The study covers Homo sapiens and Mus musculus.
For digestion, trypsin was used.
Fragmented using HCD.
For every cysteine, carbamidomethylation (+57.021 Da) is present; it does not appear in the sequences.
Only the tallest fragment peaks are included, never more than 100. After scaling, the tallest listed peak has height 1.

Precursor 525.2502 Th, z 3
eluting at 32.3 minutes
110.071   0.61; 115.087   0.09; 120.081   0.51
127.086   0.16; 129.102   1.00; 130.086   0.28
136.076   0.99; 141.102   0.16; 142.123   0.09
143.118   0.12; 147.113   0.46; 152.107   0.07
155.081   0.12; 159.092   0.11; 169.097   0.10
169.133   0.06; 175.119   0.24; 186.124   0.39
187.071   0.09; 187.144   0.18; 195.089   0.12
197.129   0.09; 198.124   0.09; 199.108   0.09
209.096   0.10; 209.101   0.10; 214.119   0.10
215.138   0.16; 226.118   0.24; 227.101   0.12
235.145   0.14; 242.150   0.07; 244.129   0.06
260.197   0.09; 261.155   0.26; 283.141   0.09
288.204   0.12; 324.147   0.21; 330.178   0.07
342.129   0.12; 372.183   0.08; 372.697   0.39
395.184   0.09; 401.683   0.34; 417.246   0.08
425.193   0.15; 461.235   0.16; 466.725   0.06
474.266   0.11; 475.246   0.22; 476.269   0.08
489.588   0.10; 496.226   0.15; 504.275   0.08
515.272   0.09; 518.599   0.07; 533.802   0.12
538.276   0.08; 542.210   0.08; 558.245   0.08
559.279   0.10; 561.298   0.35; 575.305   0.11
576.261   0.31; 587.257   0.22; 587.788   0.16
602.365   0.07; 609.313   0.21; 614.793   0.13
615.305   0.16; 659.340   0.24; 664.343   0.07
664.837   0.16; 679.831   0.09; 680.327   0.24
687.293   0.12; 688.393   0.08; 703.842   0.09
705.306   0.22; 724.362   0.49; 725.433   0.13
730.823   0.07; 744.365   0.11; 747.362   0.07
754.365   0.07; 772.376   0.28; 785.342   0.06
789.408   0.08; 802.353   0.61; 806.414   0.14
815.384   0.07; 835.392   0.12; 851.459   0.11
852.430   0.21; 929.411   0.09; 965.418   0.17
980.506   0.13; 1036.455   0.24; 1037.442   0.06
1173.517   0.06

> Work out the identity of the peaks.
y1 = 147.113, y2 = 261.155, y4 = 461.235, y5 = 576.261, y6 = 705.306, y7 = 802.353, y7++ = 401.683, y8 = 965.418, y9 = 1036.455, y10 = 1173.517, y10++ = 587.257, y12++ = 730.823, b2 = 215.138, b4 = 538.276, b5 = 609.313, b6 = 772.376, y1-H2O = 129.102, y1-NH3 = 130.086, y2-NH3 = 244.129, y3-H2O = 372.183, y5-H2O = 558.245, y6-H2O = 687.293, b2-H2O = 197.129, b6-H2O = 754.365, a2 = 187.144, int. PED = 342.129, int. WHA = 395.184, int. TWH = 425.193, int. TWHA = 496.226, int. PEDAE = 542.210, imm(H) = 110.071, imm(Y) = 136.076, imm(W) = 159.092

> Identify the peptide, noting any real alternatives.
LTWHAYPEDAENK
Match confidence: 0.90
Runners-up: n/a

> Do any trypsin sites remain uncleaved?
There are none.